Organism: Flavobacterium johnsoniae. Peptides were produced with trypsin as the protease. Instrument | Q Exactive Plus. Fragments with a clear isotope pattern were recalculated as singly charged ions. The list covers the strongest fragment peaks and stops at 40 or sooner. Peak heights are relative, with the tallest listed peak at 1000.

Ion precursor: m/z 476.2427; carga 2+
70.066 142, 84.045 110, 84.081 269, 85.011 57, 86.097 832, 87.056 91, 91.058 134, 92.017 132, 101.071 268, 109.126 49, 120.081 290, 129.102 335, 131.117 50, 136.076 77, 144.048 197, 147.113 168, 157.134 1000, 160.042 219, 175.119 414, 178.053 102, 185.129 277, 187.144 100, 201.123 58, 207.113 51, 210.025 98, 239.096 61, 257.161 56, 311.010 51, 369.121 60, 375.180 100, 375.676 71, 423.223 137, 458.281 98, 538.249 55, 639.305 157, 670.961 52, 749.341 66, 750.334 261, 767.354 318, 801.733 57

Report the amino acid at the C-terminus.
Lysine, K.

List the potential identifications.
ALQTDFEK
Estimated probability: 99%
Alternatives: none

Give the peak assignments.
147.11  y1
423.22  y3
538.25  y4
639.31  y5
767.35  y6
185.13  b2
129.10  y1-H2O
749.34  y6-H2O
750.33  y6-NH3
375.18  y6-H2O²⁺
157.13  a2
84.05  E-H2O immonium
84.08  K-NH3 immonium
86.10  L/I immonium
101.07  Q immonium
120.08  F immonium

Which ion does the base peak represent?
m/z 157.134: a2, the first 2 residues (AL), charge 1+, minus CO.

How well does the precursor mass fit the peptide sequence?
Using the theoretical m/z of 476.2427, one obtains an error of -0.1 ppm.

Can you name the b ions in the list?
b2.